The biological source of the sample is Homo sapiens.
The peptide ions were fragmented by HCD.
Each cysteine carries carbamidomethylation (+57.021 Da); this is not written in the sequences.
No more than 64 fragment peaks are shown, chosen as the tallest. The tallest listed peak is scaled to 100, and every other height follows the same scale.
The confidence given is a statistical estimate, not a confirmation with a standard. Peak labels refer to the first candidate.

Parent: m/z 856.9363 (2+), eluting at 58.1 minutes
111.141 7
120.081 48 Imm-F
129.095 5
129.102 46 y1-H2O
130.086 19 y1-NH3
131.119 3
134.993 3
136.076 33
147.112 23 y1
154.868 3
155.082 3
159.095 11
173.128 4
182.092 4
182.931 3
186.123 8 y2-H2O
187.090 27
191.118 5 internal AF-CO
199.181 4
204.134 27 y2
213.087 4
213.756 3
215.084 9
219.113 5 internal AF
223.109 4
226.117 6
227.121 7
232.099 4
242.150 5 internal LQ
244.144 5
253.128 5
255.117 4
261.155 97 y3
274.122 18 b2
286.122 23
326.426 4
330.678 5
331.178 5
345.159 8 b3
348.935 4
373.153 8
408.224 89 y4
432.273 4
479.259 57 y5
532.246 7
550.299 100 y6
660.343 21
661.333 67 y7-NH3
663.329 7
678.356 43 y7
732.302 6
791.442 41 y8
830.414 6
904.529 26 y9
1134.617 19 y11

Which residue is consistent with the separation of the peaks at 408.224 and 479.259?
Taking the difference yields 71.035, in agreement with alanine (A), residue mass 71.037.

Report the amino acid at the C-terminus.
Lysine, K.

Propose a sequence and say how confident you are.
CLASFTELLQAAFGGK
Certainty: 99%

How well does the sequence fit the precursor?
The calculated value is m/z 856.9374, and the resulting error is -1.3 ppm.

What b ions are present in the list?
b2 and b3.